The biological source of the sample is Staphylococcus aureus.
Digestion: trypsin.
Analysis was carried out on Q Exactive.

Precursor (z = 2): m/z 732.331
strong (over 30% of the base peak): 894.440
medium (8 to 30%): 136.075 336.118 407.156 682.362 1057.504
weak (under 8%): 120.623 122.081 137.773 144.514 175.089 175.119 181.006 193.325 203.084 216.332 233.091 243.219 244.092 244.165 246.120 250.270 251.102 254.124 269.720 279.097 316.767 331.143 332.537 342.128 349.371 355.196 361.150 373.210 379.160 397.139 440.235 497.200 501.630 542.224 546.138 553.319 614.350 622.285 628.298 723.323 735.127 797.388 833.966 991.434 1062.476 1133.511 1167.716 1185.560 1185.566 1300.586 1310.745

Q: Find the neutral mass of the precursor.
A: (m/z − 1.00728) × 2 = 1462.647 Da.

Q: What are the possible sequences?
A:
- YDGAYPDEIQHR, 99%

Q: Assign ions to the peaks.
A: 894.440 is y7 | 1057.504 is y8 | 336.118 is b3 | 136.075 is immonium Y | 407.156 is b4 | 682.362 is y5 | 279.097 is b2 | 379.160 is a4 | 244.092 is internal DGA | 797.388 is y6 | 1185.566 is y10 | 251.102 is a2 | 175.119 is y1 | 1300.586 is y11 | 553.319 is y4 | 440.235 is y3 | 723.323 is p-H2O++ | 342.128 is internal PDE

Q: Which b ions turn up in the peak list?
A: b2, b3 and b4.

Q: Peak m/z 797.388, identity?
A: Peak at m/z 797.388, assigned y6: the last 6 residues (DEIQHR), charge 1+.

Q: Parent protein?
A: GTP diphosphokinase (LB359_03510, A0AAW4Y4V8), residues 160 to 171 (shared; other genes: 4).

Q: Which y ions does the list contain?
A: y1, y3, y4, y5, y6, y7, y8, y10 and y11.